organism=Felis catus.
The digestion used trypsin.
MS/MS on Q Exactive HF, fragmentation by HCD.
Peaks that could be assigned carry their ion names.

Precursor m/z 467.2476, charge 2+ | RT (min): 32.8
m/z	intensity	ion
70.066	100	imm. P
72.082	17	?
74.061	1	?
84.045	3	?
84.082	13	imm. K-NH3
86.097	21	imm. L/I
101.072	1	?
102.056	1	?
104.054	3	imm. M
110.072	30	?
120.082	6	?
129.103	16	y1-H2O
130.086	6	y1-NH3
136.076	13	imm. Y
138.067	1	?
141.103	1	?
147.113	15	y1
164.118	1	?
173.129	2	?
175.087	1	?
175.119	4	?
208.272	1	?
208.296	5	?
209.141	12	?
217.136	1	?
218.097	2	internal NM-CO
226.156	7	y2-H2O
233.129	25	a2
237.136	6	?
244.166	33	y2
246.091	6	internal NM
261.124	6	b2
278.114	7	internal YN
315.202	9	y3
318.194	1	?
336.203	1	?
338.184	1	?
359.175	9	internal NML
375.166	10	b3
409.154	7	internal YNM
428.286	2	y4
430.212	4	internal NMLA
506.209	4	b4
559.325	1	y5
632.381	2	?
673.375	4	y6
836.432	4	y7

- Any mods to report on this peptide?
  No modifications to list.

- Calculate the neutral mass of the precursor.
  932.481 Da [(m/z − 1.00728) × 2].

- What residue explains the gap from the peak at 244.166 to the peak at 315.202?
  The gap equals 71.036 and corresponds to alanine (A), which has a residue mass of 71.037.

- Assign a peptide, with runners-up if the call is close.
  PYNMLAPK (0.99)

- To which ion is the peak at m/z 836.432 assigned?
  m/z 836.432 = y7; the last 7 residues (YNMLAPK), charge 1+.

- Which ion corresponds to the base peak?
  That peak, m/z 70.066, is imm. P: the immonium ion of proline.